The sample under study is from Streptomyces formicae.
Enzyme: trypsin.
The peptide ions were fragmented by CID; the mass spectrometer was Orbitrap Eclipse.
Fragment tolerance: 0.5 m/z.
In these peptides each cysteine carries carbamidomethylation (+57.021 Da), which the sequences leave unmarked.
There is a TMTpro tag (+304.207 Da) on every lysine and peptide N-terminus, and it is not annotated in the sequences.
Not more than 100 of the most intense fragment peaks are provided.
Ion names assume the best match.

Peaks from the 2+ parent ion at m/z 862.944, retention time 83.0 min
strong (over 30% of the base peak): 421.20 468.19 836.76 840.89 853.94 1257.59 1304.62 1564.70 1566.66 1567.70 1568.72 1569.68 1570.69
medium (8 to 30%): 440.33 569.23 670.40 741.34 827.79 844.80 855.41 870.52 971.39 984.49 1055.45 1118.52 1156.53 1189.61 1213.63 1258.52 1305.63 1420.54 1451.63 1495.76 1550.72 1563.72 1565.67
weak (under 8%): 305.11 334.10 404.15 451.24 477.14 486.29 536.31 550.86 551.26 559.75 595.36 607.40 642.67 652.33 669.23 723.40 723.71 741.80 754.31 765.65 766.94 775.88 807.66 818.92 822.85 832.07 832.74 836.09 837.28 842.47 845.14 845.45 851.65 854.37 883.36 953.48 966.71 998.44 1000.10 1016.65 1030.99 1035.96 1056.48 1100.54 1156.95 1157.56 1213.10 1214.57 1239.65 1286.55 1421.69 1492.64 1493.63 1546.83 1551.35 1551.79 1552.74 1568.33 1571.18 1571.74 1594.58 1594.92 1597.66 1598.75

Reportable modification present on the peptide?
No, there is none to report.

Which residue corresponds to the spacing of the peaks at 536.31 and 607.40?
Between the peaks lies a gap of 71.09, matching alanine (A), for which the residue mass is 71.04.

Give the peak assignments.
{"b9": 1304.62, "y11": 1257.59, "y3": 421.20, "b1": 468.19, "p-H2O++": 853.94, "b5": 870.52, "b11": 1550.72, "y10": 1156.53, "y7": 855.41, "b6": 971.39, "y8": 984.49, "b3": 670.40, "y9": 1055.45, "y11 iso1": 1258.52, "b10": 1451.63, "a1": 440.33, "b4": 741.34, "b2": 569.23, "b8": 1189.61, "b9 iso1": 1305.63, "b7": 1118.52, "b9-H2O": 1286.55, "b6-H2O": 953.48, "y6": 754.31, "b2-H2O": 551.26, "b7-H2O": 1100.54, "y4": 536.31, "a5": 842.47, "y9 iso1": 1056.48, "b4-H2O": 723.40, "b3-H2O": 652.33, "y11-H2O": 1239.65, "y3-NH3": 404.15, "y5": 607.40}

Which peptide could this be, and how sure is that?
YTTAETFADFVR, probability 0.99

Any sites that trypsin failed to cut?
It has none.